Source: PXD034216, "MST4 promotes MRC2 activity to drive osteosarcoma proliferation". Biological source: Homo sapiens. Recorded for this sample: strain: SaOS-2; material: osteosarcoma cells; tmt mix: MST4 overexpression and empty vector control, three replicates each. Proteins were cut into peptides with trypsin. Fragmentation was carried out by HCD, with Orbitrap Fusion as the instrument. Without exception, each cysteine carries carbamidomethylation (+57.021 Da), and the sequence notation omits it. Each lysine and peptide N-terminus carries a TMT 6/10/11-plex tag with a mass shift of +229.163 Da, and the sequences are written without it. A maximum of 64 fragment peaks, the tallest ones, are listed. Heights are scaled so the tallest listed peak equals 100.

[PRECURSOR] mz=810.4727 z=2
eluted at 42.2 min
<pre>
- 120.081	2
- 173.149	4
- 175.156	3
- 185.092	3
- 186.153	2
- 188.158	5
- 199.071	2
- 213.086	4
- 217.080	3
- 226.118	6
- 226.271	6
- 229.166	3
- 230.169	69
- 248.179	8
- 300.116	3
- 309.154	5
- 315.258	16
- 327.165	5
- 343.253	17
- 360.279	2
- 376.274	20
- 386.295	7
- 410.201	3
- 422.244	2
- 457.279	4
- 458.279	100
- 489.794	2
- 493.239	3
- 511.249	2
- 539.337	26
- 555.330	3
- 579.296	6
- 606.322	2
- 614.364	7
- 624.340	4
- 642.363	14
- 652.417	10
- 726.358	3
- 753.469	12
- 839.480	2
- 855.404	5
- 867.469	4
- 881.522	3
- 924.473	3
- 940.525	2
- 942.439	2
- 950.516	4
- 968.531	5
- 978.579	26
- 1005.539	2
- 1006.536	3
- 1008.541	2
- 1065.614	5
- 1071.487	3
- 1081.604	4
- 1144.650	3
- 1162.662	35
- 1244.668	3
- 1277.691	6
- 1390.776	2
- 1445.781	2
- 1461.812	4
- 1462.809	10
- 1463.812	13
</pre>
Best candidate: LDPSPQTIYK - 99%
Error: -1.7 ppm | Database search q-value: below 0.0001
Fragment annotation:
185.092  int. PS
213.086  int. DP
226.118  int. PQ
230.169  intact tag
300.116  int. DPS
309.154  int. PQT-H2O
315.258  a1
327.165  int. PQT
343.253  b1
376.274  y1
410.201  int. PSPQ
458.279  b2
489.794  y6++
511.249  int. PSPQT
539.337  y2
555.330  b3
614.364  a4
642.363  b4
652.417  y3
753.469  y4
839.480  a6
867.469  b6
881.522  y5
950.516  b7-H2O
978.579  y6
1065.614  y7
1081.604  b8
1144.650  y8-H2O
1162.662  y8
1244.668  b9
1277.691  y9